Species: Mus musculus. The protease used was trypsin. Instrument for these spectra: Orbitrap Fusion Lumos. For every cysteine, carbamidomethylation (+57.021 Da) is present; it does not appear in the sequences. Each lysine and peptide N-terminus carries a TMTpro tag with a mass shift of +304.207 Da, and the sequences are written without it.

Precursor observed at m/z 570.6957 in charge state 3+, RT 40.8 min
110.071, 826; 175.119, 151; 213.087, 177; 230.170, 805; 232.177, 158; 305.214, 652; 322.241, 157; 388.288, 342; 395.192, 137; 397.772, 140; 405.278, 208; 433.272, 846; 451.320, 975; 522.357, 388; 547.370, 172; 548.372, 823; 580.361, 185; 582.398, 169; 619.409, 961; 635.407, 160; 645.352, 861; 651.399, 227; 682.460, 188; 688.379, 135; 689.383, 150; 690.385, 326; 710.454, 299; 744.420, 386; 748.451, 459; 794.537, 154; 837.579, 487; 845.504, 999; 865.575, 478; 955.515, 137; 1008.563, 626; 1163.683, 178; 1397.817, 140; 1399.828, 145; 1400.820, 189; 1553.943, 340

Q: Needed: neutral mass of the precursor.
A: 1709.065 Da, i.e. (m/z − 1.00728) × 3.

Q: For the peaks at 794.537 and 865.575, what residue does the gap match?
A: The separation is 71.038, consistent with alanine (A) at residue mass 71.037.

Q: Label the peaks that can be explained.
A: 451.320 y1 +K, 580.361 y2 +E, 651.399 y3 +A, 748.451 y4 +P, 845.504 y5 +P, 794.537 b2 +KG, 397.772 b2 2+, 865.575 b3 +A, 837.579 a3, 395.192 internal PPAE, 305.214 tag ion

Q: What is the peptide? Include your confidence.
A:
#1 KGAPPAEK [very strong, 99%]

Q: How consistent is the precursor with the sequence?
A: A theoretical m/z of 570.6959 puts the error at -0.3 ppm.

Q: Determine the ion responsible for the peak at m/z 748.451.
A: m/z: 748.451 | Ion: y4 | Description: the last 4 residues (PAEK), charge 1+

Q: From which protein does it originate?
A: Guanine nucleotide-exchange factor SEC12 (Preb, Q9WUQ2), residues 119 to 126.